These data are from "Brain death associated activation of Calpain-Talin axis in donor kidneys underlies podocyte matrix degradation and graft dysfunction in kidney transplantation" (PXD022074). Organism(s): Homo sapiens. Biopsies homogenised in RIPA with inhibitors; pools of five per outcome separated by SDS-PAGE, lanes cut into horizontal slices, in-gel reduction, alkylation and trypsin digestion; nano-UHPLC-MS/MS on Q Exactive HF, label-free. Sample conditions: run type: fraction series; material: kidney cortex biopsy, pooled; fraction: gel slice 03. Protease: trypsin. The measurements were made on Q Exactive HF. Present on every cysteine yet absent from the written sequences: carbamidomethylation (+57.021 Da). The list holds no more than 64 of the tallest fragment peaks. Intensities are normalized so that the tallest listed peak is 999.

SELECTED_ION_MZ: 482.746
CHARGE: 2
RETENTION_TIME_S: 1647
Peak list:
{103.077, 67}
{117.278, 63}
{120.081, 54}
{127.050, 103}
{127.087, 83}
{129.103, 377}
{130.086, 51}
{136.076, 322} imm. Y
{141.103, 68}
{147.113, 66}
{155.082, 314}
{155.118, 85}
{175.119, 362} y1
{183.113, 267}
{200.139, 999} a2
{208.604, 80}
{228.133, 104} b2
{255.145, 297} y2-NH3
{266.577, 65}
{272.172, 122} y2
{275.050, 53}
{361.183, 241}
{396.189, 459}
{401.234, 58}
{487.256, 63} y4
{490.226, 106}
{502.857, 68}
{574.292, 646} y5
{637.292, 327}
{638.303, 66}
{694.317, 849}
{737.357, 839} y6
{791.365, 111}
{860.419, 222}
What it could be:
1. NLYSTNPR (99%)
PTMs: none | Molecular formula: C41H65N13O14 | Theoretical neutral mass: 963.4774 Da | Cleavages seen: 5 of 7 | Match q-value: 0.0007 | Stretches of unproven order: N1-L2, T5-N6
Probably mixed in: GDPGFEGER [z=2] - y3 361.183, y4 490.226, y5 637.292, y6 694.317, y7 791.365